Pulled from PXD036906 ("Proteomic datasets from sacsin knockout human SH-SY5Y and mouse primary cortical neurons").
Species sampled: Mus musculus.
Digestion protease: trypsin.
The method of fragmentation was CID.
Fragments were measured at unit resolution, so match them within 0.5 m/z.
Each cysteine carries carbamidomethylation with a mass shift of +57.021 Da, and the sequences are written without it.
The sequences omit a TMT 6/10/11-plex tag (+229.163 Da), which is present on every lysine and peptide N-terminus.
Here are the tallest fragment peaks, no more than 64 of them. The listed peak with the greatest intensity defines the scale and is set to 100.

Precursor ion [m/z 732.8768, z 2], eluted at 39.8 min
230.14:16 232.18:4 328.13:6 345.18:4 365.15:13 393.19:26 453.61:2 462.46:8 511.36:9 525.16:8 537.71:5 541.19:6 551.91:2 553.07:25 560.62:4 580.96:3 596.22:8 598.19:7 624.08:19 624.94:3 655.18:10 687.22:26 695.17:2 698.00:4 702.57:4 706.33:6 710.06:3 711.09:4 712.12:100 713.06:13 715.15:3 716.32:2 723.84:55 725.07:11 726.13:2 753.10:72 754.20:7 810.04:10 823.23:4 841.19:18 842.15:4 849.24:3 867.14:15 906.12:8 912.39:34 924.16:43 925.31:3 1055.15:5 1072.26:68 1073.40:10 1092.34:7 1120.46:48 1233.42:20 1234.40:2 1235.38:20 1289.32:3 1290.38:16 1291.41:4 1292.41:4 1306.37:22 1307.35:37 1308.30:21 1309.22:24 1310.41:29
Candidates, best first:
1) YCAEGGGPVLGR | high, 99%
Mods: only the fixed ones
Calculated monoisotopic mass: 1463.7394 Da
Cleavages seen: 10 of 11
From protein: Voltage-dependent L-type calcium channel subunit beta-1 (Cacnb1, Q8R3Z5)
Position in protein: 571-582
Observed mass: 1463.739 Da
Order not fixed by the main ion series: P8-V9
Assignments: 365.15 [a1]; 393.19 [b1]; 525.16 [a2]; 541.19 [y5]; 553.07 [b2]; 596.22 [a3]; 598.19 [y6]; 624.08 [b3]; 624.94 [b3 isotope]; 655.18 [y7]; 695.17 [y8-NH3]; 712.12 [y8]; 713.06 [y8 isotope]; 723.84 [parent-H2O++]; 753.10 [b4]; 754.20 [b4 isotope]; 810.04 [b5]; 823.23 [y9-H2O]; 841.19 [y9]; 842.15 [y9 isotope]; 849.24 [b6-H2O]; 867.14 [b6]; 906.12 [b7-H2O]; 912.39 [y10]; 924.16 [b7]; 925.31 [b7 isotope]; 1072.26 [y11]; 1073.40 [y11 isotope]; 1092.34 [a9]; 1120.46 [b9]; 1233.42 [b10]; 1234.40 [b10 isotope]; 1290.38 [b11]; 1291.41 [b11 isotope]